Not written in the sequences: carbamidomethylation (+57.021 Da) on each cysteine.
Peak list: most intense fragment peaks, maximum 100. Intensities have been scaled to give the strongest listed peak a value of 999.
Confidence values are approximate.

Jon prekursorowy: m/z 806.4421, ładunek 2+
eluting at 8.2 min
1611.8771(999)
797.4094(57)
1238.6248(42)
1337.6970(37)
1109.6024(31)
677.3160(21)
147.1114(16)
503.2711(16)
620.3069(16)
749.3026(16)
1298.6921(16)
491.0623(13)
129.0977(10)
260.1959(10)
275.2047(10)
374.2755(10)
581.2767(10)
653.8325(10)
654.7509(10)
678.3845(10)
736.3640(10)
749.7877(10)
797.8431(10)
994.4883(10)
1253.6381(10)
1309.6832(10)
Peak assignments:
147.1114 y1 +K
275.2047 y2 +K
374.2755 y3 +V
1109.6024 y10
503.2711 b4
1238.6248 b11
1337.6970 b12 +V
1309.6832 a12
1611.8771 precursor
ID: FAQRPPPSVEEVKK
P(correct): 0.90
Mods: none; Elemental formula: C73H118N20O21; Calculated mass: 1610.8780 Da; Error: -5.2 ppm; Explained intensity: 82%; Bond coverage: 4 of 13; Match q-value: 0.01; Order not fixed by the main ion series: F1-R4, P5-E11

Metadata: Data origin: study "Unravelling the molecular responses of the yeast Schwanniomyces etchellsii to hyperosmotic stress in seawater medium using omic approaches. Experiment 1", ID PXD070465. Sample conditions: organism: Schwanniomyces etchellsii; strain: CECT 11406; material: yeast cells. The peptides come from proteins digested with trypsin. For these measurements the instrument was TripleTOF 6600+.